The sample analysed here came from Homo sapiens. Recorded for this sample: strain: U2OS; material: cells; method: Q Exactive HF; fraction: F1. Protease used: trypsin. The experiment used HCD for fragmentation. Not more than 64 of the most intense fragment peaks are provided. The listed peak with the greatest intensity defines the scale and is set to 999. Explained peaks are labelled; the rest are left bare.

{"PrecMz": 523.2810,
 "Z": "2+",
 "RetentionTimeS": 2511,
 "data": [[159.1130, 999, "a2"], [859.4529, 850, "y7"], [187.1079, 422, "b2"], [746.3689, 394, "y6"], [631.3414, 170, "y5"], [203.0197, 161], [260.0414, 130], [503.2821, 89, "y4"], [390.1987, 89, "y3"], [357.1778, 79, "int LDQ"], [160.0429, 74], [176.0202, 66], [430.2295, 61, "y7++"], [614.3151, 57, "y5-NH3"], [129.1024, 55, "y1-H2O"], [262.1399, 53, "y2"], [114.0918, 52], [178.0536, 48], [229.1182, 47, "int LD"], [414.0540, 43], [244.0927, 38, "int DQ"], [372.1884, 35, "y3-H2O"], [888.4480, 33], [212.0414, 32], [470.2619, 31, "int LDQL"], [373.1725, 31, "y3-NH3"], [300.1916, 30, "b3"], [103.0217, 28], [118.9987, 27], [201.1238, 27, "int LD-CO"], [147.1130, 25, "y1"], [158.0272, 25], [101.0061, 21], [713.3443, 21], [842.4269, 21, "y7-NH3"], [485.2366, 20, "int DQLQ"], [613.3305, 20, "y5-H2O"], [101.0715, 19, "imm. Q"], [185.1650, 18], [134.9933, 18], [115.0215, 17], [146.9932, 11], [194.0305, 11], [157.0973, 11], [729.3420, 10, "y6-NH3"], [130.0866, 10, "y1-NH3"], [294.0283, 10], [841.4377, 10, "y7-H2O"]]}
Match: SVLDQLQDK
Estimated confidence: 99%
Calculated monoisotopic mass: 1044.5451 Da
Precursor error: +2.2 ppm
Cleavages seen: 7 of 8
Source protein: Bromodomain-containing protein 1 (BRD1, O95696)
Species: Homo sapiens
Precursor neutral mass: 1044.547 Da